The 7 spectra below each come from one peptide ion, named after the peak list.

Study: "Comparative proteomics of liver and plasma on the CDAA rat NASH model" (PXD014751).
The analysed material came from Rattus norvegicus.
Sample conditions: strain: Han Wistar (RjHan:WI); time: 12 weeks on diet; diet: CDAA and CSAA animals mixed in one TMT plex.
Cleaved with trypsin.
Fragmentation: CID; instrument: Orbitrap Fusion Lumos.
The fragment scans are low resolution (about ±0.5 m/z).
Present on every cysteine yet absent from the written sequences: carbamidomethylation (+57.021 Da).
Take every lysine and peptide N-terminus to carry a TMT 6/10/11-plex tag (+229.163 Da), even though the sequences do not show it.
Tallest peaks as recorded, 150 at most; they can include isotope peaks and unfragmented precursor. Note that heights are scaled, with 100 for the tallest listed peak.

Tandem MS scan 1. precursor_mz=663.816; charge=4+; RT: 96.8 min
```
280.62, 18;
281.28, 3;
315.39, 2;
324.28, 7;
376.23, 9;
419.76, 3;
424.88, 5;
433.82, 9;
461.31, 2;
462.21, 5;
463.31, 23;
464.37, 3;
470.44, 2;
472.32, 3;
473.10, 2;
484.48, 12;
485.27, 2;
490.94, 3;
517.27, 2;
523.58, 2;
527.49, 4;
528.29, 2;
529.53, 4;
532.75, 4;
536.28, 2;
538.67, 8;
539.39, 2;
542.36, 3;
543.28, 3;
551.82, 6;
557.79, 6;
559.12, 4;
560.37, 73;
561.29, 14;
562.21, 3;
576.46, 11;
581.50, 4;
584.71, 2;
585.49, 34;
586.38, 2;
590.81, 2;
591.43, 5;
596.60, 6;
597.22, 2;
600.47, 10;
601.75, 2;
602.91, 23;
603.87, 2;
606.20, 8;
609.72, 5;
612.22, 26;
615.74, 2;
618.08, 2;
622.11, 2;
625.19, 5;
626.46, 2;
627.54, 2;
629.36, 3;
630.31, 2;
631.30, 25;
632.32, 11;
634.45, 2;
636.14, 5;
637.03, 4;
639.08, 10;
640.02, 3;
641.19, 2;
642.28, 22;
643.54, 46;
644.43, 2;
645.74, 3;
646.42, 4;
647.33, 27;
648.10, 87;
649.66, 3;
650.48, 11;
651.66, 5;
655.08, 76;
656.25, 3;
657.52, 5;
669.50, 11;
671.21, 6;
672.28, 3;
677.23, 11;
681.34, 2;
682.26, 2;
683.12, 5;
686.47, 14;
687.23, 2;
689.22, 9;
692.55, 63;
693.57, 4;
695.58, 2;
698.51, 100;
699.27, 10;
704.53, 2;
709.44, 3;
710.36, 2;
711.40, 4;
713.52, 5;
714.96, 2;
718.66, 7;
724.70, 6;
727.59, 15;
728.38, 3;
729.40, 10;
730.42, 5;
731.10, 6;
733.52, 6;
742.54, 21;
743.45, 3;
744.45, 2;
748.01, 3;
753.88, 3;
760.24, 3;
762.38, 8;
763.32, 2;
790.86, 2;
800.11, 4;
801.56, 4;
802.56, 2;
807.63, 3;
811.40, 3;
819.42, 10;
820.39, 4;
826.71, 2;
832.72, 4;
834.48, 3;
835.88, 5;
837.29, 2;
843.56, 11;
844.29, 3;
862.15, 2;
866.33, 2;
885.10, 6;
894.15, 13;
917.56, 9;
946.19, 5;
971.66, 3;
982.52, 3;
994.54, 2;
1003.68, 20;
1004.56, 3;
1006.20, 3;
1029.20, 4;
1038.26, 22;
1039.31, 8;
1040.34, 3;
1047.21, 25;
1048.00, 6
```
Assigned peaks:
698.51: b17^3
560.37: y3
585.49: b9^2
647.33: y4
612.22: b14^3
1047.21: b17^2
463.31: y2
642.28: b4
742.54: y11^2
1003.68: b16^2
280.62: y3^2
727.59: b11^2
561.29: y3 M+1
894.15: y14^2
484.48: b7^2
843.56: y13^2
729.40: b5
819.42: y6
600.47: y9^2
433.82: b6^2
917.56: b14^2
376.23: y1
538.67: b12^3
762.38: y5
730.42: b5 M+1
820.39: y6 M+1
464.37: y2 M+1
472.32: b2
982.52: y7
763.32: y5 M+1
Likeliest peptide: LEAVSHTSDM[Oxidation]HCGYGDSPSK
Confidence: high, 99%
Modifications: oxidation on M10 | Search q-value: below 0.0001 | Precursor neutral mass: 2651.235 Da

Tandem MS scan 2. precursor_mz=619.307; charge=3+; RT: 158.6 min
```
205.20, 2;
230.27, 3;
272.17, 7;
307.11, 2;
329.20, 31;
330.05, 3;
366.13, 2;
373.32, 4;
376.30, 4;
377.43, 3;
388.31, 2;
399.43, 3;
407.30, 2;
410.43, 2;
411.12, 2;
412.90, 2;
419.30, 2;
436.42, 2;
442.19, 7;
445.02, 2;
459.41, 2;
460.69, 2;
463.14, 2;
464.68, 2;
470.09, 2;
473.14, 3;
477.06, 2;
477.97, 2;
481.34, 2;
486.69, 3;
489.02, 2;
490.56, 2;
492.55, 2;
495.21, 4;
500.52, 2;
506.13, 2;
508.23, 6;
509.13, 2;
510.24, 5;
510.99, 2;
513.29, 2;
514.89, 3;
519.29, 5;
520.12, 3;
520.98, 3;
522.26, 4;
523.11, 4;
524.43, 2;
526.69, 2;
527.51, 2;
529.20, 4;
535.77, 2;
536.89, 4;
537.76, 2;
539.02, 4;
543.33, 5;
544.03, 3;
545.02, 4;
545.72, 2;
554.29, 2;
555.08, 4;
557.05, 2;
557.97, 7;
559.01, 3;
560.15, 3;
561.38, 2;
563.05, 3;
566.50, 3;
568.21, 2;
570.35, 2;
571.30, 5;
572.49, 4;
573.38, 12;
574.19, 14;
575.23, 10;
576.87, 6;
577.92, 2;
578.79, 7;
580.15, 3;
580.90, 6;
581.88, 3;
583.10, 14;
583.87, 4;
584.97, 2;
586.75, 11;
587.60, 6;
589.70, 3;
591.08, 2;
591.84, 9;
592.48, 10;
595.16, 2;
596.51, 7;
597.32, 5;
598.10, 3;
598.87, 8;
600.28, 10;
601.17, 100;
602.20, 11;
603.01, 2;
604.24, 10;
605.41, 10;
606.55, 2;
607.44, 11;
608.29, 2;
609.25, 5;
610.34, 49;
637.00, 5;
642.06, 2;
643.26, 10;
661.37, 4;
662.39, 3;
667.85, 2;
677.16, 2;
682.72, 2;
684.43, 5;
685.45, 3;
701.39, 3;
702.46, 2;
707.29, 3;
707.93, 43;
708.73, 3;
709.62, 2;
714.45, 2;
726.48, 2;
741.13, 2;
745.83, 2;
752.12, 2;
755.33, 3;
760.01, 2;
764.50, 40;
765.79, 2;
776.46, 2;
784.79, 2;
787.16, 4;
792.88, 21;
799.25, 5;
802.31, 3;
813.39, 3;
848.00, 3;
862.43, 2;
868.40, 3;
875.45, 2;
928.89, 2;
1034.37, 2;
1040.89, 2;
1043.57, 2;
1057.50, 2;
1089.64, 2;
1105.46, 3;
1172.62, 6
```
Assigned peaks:
707.93: b10^2
764.50: b11^2
329.20: y3
792.88: b12^2
573.38: b3
586.75: b8^2
643.26: b9^2
272.17: y2
442.19: y4
1172.62: b8
684.43: y6
571.30: y5
813.39: y7
685.45: y6 M+1
Likeliest peptide: DIDPEDEELELGPR
Confidence: fairly high, 90%
Modifications: only the fixed ones | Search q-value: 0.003 | Precursor neutral mass: 1854.899 Da

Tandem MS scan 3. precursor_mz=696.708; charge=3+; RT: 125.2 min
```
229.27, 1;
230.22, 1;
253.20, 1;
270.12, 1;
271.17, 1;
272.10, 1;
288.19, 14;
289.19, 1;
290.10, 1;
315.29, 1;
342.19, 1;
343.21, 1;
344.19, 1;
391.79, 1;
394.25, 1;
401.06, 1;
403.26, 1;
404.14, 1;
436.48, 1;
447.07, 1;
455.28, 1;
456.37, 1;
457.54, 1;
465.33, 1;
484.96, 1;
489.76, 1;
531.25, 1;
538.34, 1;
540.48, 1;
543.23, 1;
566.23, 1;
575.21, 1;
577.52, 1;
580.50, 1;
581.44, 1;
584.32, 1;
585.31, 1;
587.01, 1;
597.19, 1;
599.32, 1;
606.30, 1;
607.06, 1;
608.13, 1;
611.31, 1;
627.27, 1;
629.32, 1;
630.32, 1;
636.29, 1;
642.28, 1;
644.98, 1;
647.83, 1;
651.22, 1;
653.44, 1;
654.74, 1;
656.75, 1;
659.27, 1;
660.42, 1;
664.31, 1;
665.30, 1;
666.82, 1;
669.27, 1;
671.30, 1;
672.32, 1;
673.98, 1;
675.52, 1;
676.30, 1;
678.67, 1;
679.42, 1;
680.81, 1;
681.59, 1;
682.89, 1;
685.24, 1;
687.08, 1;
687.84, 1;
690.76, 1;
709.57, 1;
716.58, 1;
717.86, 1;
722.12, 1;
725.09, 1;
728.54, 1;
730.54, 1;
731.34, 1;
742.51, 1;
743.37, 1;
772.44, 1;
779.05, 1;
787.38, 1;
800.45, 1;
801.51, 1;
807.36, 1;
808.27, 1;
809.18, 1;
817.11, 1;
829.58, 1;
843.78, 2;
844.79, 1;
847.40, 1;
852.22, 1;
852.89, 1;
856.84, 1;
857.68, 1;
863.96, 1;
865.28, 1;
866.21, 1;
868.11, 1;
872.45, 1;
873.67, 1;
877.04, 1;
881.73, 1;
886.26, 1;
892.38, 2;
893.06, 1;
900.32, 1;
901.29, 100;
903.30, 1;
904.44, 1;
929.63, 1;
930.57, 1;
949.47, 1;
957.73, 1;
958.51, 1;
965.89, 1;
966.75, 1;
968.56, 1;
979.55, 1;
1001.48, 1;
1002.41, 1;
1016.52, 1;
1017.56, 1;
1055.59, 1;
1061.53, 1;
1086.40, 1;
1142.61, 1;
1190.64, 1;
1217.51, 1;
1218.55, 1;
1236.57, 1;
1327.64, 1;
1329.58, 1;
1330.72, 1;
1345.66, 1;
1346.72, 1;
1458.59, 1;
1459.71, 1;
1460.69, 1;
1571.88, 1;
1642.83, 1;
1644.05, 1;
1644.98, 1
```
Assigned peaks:
901.29: b14^2
288.19: y2
843.78: b13^2
Likeliest peptide: LLQSEESSSRLPEDIR
Confidence: fairly high, 90%
Modifications: only the fixed ones | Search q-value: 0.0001 | Precursor neutral mass: 2087.102 Da

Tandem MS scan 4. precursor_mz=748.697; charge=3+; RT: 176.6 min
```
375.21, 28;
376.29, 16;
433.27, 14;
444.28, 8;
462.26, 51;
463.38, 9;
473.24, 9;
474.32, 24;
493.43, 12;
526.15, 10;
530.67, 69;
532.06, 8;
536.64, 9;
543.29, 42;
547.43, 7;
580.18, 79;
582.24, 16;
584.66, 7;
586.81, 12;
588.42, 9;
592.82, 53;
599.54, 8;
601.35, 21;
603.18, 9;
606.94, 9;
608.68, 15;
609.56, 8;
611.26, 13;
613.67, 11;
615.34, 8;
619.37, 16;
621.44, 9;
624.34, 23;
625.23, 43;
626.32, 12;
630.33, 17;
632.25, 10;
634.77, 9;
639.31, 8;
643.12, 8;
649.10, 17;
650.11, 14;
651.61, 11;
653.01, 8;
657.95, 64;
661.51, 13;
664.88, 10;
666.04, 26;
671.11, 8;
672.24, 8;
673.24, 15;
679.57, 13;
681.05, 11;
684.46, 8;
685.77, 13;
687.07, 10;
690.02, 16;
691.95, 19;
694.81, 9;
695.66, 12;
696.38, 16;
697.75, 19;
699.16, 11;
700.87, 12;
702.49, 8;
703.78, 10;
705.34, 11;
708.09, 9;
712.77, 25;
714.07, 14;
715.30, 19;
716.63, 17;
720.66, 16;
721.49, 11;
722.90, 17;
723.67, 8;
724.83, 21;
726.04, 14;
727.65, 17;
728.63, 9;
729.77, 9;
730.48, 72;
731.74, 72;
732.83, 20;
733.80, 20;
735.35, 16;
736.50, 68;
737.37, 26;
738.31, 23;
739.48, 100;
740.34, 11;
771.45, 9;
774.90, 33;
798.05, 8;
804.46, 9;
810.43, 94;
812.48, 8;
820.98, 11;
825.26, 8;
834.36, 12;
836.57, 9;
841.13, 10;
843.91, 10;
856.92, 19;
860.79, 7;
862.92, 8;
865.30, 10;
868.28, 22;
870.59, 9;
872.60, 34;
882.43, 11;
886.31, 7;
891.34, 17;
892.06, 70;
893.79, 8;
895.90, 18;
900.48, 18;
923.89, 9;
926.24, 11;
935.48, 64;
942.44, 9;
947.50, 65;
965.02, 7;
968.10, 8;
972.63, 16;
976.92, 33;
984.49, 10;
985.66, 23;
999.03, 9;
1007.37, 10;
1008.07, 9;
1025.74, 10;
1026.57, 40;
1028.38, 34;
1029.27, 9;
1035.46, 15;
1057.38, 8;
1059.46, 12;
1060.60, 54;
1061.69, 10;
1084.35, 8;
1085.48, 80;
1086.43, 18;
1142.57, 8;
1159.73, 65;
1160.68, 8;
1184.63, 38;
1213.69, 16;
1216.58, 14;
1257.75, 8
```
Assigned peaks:
810.43: b13^2
1085.48: y10
892.06: b14^2
1159.73: b8
947.50: b6
935.48: b15^2
1060.60: b7
592.82: y11^2
462.26: y4
625.23: y5
543.29: y10^2
1026.57: b17-18^2
1184.63: y11
1028.38: y9
774.90: b12^2
976.92: b16-18^2
375.21: y3
1086.43: y10 M+1
735.35: y7-18
696.38: y6
1035.46: b17^2
1216.58: b9
834.36: b5
626.32: y5 M+1
1061.69: b7 M+1
463.38: y4 M+1
1029.27: y9 M+1
444.28: y4-18
1160.68: b8 M+1
893.79: y16^2
Likeliest peptide: DITCDLIVGCDGAYSTVR
Confidence: high, 99%
Modifications: only the fixed ones | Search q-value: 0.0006 | Precursor neutral mass: 2243.069 Da

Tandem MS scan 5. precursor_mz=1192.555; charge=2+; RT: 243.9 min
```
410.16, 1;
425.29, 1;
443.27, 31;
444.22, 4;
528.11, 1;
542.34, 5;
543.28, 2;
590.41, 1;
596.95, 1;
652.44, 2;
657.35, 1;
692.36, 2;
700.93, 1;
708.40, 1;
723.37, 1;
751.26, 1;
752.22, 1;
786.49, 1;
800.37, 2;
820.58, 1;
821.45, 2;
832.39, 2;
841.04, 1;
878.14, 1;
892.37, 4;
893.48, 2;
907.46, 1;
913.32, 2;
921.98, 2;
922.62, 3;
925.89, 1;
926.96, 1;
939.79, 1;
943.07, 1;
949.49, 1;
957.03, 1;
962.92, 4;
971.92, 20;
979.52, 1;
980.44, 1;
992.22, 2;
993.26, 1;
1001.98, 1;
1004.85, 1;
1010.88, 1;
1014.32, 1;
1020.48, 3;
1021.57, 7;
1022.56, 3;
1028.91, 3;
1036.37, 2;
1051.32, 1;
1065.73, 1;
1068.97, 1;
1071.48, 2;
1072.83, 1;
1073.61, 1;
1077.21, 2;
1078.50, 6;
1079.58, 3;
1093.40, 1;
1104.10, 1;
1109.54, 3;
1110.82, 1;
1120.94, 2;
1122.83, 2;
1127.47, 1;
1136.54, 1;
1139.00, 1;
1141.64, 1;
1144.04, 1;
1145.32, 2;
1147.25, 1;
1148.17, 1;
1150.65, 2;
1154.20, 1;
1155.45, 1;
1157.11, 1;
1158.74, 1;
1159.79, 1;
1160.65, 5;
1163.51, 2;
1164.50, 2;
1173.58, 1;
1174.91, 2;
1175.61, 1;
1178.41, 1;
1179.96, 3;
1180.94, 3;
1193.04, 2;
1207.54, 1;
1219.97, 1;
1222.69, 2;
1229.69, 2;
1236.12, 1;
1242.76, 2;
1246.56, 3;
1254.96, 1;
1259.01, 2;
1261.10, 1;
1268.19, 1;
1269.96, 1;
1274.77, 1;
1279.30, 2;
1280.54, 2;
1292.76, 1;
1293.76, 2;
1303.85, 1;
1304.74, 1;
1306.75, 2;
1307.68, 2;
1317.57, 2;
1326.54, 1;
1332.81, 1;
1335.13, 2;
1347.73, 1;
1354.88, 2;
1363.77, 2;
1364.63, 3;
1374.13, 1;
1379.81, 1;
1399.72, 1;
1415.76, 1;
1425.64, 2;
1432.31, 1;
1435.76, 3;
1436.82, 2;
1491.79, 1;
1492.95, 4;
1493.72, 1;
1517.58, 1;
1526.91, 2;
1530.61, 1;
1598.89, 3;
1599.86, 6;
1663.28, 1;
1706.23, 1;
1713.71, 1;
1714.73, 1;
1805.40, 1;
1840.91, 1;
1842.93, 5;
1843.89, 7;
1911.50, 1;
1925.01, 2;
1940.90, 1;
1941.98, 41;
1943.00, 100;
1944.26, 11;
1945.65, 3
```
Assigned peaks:
1941.98: b15
443.27: y4
1021.57: b7
542.34: y5
1842.93: b14
444.22: y4 M+1
892.37: b6
1598.89: b12
1022.56: b7 M+1
1435.76: b11
893.48: b6 M+1
821.45: b5
1436.82: b11 M+1
543.28: y5 M+1
Likeliest peptide: VTFDEAEGLDEYDEVPMPV
Confidence: high, 99%
Modifications: only the fixed ones | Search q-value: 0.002 | Precursor neutral mass: 2383.095 Da

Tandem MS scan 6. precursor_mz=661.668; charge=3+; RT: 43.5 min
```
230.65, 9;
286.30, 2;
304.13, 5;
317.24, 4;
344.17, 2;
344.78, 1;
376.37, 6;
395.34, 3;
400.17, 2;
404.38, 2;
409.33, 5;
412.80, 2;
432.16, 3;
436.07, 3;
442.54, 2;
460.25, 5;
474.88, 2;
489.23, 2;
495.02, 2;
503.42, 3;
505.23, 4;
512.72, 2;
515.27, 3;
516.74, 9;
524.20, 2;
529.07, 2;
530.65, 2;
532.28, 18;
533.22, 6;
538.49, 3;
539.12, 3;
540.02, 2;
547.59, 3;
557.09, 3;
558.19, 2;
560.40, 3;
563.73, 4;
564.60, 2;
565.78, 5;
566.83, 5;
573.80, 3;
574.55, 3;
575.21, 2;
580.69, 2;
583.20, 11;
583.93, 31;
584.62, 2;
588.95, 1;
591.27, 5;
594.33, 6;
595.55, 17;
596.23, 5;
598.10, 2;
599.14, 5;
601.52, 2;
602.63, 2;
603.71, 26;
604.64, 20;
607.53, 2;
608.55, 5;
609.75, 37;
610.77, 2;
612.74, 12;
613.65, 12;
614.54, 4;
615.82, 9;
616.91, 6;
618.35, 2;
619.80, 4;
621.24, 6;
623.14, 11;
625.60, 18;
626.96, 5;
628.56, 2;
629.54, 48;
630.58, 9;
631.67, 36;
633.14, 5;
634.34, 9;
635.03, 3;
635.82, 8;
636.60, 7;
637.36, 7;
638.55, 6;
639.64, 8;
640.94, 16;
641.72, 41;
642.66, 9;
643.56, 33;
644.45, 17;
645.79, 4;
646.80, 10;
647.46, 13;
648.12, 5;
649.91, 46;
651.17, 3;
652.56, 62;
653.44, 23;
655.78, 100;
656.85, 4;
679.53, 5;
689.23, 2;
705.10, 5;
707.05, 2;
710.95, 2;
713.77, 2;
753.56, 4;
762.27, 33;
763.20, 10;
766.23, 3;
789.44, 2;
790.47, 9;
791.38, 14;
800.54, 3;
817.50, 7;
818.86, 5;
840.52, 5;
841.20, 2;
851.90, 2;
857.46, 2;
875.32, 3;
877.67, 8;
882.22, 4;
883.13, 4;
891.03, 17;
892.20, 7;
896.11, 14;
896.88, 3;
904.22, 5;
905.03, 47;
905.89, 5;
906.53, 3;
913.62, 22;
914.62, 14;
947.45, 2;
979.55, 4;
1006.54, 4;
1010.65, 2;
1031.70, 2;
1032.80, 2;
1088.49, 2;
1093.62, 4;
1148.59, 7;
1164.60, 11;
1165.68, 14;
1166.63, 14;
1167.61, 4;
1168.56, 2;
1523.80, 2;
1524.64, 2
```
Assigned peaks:
655.78: precursor-18^3
652.56: b7-18^2
905.03: b11^2
762.27: b9^2
583.93: y9^2
603.71: b11^3
1166.63: y9
791.38: y6
896.11: b11-18^2
230.65: y3^2
516.74: b5^2
817.50: b3
840.52: b10^2
460.25: y3
304.13: y2
1167.61: y9 M+1
800.54: b3-17
1523.80: b9
1524.64: b9 M+1
Likeliest peptide: TKETNCESDRER
Confidence: high, 99%
Modifications: only the fixed ones | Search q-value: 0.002 | Precursor neutral mass: 1981.982 Da

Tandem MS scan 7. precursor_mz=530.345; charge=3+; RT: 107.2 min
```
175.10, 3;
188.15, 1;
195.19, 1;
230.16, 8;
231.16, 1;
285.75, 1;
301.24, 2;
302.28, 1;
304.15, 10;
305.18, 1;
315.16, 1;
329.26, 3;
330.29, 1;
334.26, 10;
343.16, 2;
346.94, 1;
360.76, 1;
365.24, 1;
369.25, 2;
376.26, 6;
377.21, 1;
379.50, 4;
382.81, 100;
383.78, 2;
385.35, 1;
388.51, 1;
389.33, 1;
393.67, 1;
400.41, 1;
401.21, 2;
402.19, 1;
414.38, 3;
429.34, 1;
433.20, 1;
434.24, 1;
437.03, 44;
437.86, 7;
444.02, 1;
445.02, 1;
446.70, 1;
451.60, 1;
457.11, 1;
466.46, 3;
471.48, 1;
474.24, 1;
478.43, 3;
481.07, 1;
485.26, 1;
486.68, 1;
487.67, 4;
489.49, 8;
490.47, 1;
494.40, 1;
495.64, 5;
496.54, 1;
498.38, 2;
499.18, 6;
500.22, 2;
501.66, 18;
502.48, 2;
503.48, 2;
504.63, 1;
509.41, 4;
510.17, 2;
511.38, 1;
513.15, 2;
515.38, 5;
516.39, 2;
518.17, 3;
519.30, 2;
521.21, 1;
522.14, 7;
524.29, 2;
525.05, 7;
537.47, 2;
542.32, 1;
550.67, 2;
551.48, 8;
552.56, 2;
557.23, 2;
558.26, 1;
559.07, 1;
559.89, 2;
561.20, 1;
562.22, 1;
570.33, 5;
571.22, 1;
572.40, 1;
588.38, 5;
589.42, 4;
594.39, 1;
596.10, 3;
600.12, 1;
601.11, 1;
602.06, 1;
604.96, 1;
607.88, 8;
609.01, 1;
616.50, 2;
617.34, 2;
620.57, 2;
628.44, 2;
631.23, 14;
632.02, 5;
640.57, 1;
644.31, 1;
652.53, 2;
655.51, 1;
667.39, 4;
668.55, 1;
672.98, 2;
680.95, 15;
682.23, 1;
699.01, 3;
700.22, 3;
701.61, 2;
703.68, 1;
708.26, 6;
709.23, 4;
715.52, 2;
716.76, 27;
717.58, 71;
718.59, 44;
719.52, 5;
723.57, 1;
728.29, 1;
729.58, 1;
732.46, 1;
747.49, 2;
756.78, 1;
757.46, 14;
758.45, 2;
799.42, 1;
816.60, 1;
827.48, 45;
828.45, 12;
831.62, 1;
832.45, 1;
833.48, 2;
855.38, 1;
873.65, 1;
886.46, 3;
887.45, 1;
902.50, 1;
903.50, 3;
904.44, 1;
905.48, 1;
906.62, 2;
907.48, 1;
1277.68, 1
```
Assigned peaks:
717.58: y4
437.03: b4^2
501.66: b5^2
631.23: y7^2
757.46: b3
607.88: b7^2
489.49: y2
376.26: y1
588.38: y3
570.33: y3-18
379.50: b3^2
329.26: b1
758.45: b3 M+1
377.21: y1 M+1
490.47: y2 M+1
571.22: y3-18 M+1
Likeliest peptide: VAKDEVIK
Confidence: high, 98%
Modifications: only the fixed ones | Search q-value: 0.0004 | Precursor neutral mass: 1588.013 Da